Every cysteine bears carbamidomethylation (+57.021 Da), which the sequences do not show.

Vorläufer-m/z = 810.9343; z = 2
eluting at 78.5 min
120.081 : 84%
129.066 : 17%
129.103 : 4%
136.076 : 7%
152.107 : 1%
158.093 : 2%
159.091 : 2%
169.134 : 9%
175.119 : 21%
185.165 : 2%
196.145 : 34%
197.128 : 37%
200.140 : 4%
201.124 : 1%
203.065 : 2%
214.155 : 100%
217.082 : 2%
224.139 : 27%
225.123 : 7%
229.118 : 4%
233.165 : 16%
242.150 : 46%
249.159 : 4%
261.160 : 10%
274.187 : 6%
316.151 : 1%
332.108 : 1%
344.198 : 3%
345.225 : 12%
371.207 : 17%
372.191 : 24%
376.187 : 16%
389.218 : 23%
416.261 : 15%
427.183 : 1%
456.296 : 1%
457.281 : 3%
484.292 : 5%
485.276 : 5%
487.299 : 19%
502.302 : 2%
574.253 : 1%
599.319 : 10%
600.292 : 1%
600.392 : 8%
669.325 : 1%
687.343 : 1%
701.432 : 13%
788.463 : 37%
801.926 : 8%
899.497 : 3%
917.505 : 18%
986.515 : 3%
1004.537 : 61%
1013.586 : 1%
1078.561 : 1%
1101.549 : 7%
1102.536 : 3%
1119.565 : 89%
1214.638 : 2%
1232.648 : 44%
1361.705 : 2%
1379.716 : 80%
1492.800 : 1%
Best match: QIFLDSESTLAAAVR
Certainty: confident
Mods: none
Error: +1.3 ppm
Matched intensity: 85%
Bond coverage: 13 of 14
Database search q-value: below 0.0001
Labelled peaks:
120.081	Imm-F
158.093	y1-NH3
175.119	y1
201.124	int. LD-CO
203.065	int. DS
214.155	a2
217.082	int. SE
224.139	b2-H2O
225.123	b2-NH3
229.118	int. LD
233.165	int. IF-CO
242.150	b2
261.160	int. IF
274.187	y2
316.151	int. LDS
332.108	int. DSE
345.225	y3
371.207	b3-H2O
372.191	b3-NH3
376.187	int. FLD
389.218	b3
416.261	y4
484.292	b4-H2O
485.276	b4-NH3
487.299	y5
502.302	b4
599.319	b5-H2O
701.432	y7
788.463	y8
801.926	p-H2O²⁺
899.497	y9-H2O
917.505	y9
1004.537	y10
1101.549	y11-H2O
1102.536	y11-NH3
1119.565	y11
1214.638	y12-H2O
1232.648	y12
1361.705	y13-H2O
1379.716	y13
1492.800	y14

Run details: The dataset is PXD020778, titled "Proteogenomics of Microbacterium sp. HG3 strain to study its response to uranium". Organism: Microbacterium sp. Recorded for this sample: strain: HG3. Digestion enzyme: trypsin. MS/MS acquired on Q Exactive HF.